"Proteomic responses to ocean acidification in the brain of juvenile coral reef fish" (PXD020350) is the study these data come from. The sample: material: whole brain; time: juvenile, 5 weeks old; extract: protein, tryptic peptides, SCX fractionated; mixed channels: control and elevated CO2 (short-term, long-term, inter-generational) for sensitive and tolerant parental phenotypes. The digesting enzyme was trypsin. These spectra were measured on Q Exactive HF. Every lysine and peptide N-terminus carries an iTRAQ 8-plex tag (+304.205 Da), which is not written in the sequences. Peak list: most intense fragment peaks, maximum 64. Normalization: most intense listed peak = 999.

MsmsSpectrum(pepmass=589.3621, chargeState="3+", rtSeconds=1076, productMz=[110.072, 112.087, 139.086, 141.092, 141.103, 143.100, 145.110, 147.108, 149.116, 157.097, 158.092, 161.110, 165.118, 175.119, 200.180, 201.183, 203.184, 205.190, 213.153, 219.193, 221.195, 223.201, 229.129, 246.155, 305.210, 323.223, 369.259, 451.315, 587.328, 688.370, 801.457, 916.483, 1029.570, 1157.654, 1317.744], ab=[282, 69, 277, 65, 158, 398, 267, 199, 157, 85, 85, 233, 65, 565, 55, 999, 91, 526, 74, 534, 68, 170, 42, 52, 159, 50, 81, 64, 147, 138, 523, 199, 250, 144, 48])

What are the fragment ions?
175.119 -> y1, 246.155 -> y2, 587.328 -> y5, 688.370 -> y6, 801.457 -> y7, 916.483 -> y8, 1029.570 -> y9, 369.259 -> b1++, 158.092 -> y1-NH3, 229.129 -> y2-NH3, 112.087 -> imm(R-NH3), 305.210 -> tag ion

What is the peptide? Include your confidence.
KLDLTNVQAR - almost certain

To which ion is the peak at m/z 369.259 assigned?
The peak at m/z 369.259 comes from b1++, that is, the first residue (K), charge 2+.

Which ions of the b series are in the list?
b1.

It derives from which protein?
Microtubule-associated protein (A0A3Q1GZZ7), residues 244 to 253 (not unique: other genes encoding it, 5).